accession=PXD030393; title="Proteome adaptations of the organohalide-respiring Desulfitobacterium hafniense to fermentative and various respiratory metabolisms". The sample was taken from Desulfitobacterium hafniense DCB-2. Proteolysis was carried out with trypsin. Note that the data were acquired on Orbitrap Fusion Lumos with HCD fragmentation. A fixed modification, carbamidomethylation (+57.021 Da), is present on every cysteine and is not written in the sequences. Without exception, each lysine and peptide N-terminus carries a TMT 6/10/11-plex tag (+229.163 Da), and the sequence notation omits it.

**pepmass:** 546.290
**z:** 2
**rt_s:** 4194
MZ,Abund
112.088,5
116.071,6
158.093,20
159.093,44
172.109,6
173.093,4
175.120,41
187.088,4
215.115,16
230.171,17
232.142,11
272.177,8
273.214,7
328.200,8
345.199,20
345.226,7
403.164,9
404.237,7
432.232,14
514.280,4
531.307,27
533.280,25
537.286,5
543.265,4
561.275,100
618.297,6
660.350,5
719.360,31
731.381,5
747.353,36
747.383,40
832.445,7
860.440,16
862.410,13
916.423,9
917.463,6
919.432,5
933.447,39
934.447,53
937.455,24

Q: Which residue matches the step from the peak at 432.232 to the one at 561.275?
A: The residue matching the gap of 129.043 is glutamate (E), residue mass 129.043.

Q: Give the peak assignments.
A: y1 +R 175.12 | y2 +G 232.14 | y3 +L 345.23 | y4 +W 531.31 | y5 +E 660.35 | y6 +S 747.38 | b1 +D 345.20 | b2 +S 432.23 | b3 +E 561.28 | b4 +W 747.35 | b5 +L 860.44 | b6 +G 917.46 | y1-NH3 158.09 | y2-NH3 215.12 | y3-NH3 328.20 | y4-NH3 514.28 | b3-H2O 543.27 | a2 404.24 | a3 533.28 | a4 719.36 | a5 832.45 | p-H2O^2 537.29 | internal-SEW 403.16 | imm R-NH3 112.09 | imm W 159.09 | cleaved tag 230.17

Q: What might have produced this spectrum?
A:
* DSEWLGR, probability 99%

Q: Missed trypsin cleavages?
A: Zero missed sites.

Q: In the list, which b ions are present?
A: b1, b2, b3, b4, b5 and b6.

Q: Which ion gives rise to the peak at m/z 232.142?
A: It is y2 at m/z 232.142: the last 2 residues (GR), charge 1+.

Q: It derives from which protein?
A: GTPase Der (der, B8G2P9), residues 45 to 51.